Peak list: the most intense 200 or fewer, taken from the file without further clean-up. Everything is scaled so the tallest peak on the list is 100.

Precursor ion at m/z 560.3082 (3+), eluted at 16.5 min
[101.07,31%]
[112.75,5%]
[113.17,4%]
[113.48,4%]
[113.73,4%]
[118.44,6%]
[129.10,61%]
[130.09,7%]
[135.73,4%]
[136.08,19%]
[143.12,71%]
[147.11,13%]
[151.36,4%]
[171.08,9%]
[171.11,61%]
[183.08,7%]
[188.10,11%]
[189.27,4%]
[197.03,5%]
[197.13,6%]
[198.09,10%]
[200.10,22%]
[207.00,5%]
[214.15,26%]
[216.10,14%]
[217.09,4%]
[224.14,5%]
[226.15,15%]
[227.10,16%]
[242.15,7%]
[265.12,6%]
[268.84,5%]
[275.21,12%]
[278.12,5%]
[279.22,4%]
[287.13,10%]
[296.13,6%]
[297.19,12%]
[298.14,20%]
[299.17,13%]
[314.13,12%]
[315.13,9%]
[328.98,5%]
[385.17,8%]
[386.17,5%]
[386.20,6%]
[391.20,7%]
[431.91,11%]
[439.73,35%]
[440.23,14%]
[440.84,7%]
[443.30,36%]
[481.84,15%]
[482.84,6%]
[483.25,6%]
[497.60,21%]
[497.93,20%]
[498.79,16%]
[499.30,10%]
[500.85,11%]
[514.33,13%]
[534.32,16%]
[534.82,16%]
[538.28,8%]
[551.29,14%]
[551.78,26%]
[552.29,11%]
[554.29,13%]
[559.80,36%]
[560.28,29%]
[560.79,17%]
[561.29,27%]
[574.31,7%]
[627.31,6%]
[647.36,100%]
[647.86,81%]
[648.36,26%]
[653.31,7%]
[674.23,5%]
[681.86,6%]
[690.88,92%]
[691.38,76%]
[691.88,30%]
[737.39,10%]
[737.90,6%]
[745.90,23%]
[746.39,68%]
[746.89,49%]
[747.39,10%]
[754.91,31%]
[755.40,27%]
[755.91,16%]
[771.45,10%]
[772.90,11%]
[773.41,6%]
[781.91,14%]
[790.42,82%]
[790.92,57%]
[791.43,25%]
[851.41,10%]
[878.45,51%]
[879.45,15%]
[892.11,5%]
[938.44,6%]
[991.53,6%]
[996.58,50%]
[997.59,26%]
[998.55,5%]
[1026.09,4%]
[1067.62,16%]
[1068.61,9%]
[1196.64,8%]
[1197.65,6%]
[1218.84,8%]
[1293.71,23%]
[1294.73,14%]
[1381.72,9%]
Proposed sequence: VAQSPEAPKQEAPAKK [near certain]
Theoretical neutral mass: 1677.9050 Da
Intensity explained: 67%
Protein: Ribosome-binding protein 1 (RRBP1, Q9P2E9)
Protein positions: 612-627
Residues whose order the peaks leave open: P8-E11, P13-A14
Ion assignments: 147.11 is y1, 275.21 is y2, 443.30 is y4, 514.33 is y5, 996.58 is y9, 498.79 is y9(2+), 1067.62 is y10, 534.32 is y10(2+), 1293.71 is y12, 647.36 is y12(2+), 690.88 is y13(2+), 754.91 is y14(2+), 790.42 is y15(2+), 171.11 is b2, 299.17 is b3, 386.20 is b4, 483.25 is b5, 129.10 is y1-H2O, 130.09 is y1-NH3, 745.90 is y14-H2O(2+), 746.39 is y14-NH3(2+), 781.91 is y15-NH3(2+), 143.12 is a2, 188.10 is int QS-CO, 198.09 is int QS-H2O, 200.10 is int AQ, 216.10 is int QS, 226.15 is int PK, 227.10 is int PE, 287.13 is int AQS, 296.13 is int SPE-H2O, 297.19 is int APK, 298.14 is int PEA, 314.13 is int SPE, 385.17 is int SPEA, 554.29 is int PKQEA, 101.07 is Imm-Q, 386.17 is int SPEA M+1, 534.82 is y10(2+) M+1, 647.86 is y12(2+) M+1, 648.36 is y12(2+) M+2, 691.38 is y13(2+) M+1, 691.88 is y13(2+) M+2, 746.89 is y14-NH3(2+) M+1, 747.39 is y14-NH3(2+) M+2, 755.40 is y14(2+) M+1, 755.91 is y14(2+) M+2, 790.92 is y15(2+) M+1, 791.43 is y15(2+) M+2, 997.59 is y9 M+1

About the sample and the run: Derived from Homo sapiens. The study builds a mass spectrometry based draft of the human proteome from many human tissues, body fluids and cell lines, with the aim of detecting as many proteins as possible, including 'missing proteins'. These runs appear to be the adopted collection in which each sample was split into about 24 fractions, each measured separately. Ions fragmented via HCD.